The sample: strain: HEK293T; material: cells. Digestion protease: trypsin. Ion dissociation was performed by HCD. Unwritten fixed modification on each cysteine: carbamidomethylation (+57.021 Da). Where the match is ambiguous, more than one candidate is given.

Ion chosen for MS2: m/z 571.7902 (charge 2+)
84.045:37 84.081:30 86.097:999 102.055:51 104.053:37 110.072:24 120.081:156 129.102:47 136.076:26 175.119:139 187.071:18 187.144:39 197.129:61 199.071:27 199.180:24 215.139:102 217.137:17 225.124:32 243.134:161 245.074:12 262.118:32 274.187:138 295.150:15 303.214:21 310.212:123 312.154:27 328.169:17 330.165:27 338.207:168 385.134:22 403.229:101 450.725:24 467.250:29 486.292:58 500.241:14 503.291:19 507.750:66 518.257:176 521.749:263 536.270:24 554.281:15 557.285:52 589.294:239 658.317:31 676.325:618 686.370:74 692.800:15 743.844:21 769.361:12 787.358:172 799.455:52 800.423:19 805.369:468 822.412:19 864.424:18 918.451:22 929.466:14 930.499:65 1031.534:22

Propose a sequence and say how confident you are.
[Gln->pyro-Glu]-QLIESADEVR
Match confidence: 0.99

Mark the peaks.
84.05 -> a1 | 86.10 -> immonium L/I | 102.06 -> immonium E | 175.12 -> y1 | 187.07 -> int AD | 197.13 -> a2 | 215.14 -> int IE-CO | 225.12 -> b2 | 243.13 -> int IE | 245.07 -> int DE | 274.19 -> y2 | 295.15 -> y5²⁺ | 310.21 -> a3 | 312.15 -> int IES-H2O | 330.17 -> int IES | 338.21 -> b3 | 403.23 -> y3 | 450.73 -> y8-H2O²⁺ | 467.25 -> b4 | 500.24 -> y4-H2O | 518.26 -> y4 | 536.27 -> b5-H2O | 554.28 -> b5 | 589.29 -> y5 | 658.32 -> y6-H2O | 676.33 -> y6 | 787.36 -> y7-H2O | 805.37 -> y7 | 918.45 -> y8 | 1031.53 -> y9

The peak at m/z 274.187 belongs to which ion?
m/z 274.187 = y2; the last 2 residues (VR), charge 1+.